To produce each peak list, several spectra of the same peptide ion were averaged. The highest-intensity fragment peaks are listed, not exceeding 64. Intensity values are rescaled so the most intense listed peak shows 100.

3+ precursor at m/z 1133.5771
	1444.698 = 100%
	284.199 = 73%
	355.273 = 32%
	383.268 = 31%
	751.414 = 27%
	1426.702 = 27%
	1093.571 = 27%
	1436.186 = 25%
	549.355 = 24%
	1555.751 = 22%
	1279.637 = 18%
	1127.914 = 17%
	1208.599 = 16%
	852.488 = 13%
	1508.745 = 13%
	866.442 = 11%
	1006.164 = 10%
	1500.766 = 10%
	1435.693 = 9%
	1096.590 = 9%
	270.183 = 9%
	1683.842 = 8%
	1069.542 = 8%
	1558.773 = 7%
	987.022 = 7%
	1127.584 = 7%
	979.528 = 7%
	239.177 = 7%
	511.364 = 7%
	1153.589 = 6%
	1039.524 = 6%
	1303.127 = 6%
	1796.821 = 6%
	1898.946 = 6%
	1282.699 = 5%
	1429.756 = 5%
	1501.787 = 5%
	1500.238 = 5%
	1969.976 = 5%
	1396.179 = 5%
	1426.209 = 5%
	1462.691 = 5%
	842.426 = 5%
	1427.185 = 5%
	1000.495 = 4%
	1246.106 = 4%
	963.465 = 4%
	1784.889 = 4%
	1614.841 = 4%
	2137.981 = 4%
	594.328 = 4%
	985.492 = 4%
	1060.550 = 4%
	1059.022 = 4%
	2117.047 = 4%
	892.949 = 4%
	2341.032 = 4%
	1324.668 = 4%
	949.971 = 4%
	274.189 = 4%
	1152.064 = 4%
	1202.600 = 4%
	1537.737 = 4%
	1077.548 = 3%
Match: LGIVKPWNSTWFANTKEFADNLDSDFKVR
Reliability: 99%
Modified residues: none
Chemical formula: C157H232N40O45
Stretches of unproven order: L1-I3, S24-D25, F26-K27, V28-R29
Fragment assignments: 1444.698 (y_24++), 284.199 (b_3+), 355.273 (a_4+), 383.268 (b_4+), 751.414 (y_6+), 1426.702 (y_12+), 1093.571 (y_9+), 1436.186 (y_24-NH3++), 549.355 (y_4+), 1555.751 (y_13+), 1279.637 (y_11+), 1127.914 (parent-NH3+++), 1208.599 (y_10+), 1508.745 (y_25++), 866.442 (y_7+), 1435.693 (y_24-H2O++), 270.183 (int. GIV), 1683.842 (y_14+), 987.022 (b_17++), 1127.584 (parent-H2O+++), 979.528 (y_8+), 511.364 (b_5+), 1153.589 (b_20++), 1303.127 (y_22++), 1898.946 (y_16+), 1282.699 (b_11+), 1500.238 (y_25-NH3++), 1969.976 (y_17+), 1396.179 (y_23++), 842.426 (y_14++), 1246.106 (y_21++), 1784.889 (y_15+), 1614.841 (b_14+), 985.492 (y_17++), 1060.550 (b_18++), 1059.022 (y_18++), 2117.047 (y_18+), 892.949 (y_15++), 1324.668 (b_23++), 949.971 (y_16++), 274.189 (y_2+), 1152.064 (y_19++), 1202.600 (y_20++), 1537.737 (y_13-H2O+)

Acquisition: Biological source: Escherichia coli. Peptides were fragmented with HCD.